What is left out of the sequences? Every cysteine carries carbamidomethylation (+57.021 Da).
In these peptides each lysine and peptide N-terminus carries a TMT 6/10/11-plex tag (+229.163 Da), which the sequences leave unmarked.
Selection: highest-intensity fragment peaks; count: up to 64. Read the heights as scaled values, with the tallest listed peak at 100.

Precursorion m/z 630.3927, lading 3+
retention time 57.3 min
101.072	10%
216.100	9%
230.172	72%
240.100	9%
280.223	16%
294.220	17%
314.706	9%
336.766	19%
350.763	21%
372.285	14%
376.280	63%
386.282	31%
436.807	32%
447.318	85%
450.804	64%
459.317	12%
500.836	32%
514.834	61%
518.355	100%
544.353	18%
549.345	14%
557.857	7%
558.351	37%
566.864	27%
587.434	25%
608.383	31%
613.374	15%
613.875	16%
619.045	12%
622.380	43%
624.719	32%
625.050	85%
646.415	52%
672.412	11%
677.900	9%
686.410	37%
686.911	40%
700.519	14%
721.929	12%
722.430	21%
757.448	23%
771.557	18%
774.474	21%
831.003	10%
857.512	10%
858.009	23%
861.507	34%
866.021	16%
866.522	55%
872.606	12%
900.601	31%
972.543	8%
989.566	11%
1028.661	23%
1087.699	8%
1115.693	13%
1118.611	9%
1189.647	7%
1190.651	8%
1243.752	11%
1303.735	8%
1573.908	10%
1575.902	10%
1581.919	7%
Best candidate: KLAEQSQQAAK (99%)
Formula: C74[13C]12H148N19[15N]3O24
Residues whose order the peaks leave open: none
Peak assignments: Q immonium 101.072, int. QS 216.100, intact tag 230.172, b1++ 294.220, b2++ 350.763, y1 376.280, b3++ 386.282, y2 447.318, b4++ 450.804, b5++ 514.834, y3 518.355, b6-H2O++ 549.345, b6++ 558.351, b1 587.434, b7-H2O++ 613.374, b7-H2O++ iso1 613.875, b7++ 622.380, precursor-NH3+++ 624.719, y4 646.415, b8-NH3++ 677.900, b8++ 686.410, b8++ iso1 686.911, b2 700.519, b9++ 721.929, b9++ iso1 722.430, b10++ 757.448, b3 771.557, y5 774.474, y6 861.507, a4 872.606, b4 900.601, y7-NH3 972.543, y7 989.566, b5 1028.661, a6 1087.699, b6 1115.693, y8 1118.611, y9 1189.647, y9 iso1 1190.651, b7 1243.752

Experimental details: Species sampled: Desulfitobacterium hafniense DCB-2. The sample: strain: DCB-2; material: cells; extract: OFF-Gel peptide fraction; fraction: 11. Proteolysis: trypsin. Data were collected with HCD fragmentation on Orbitrap Fusion Lumos.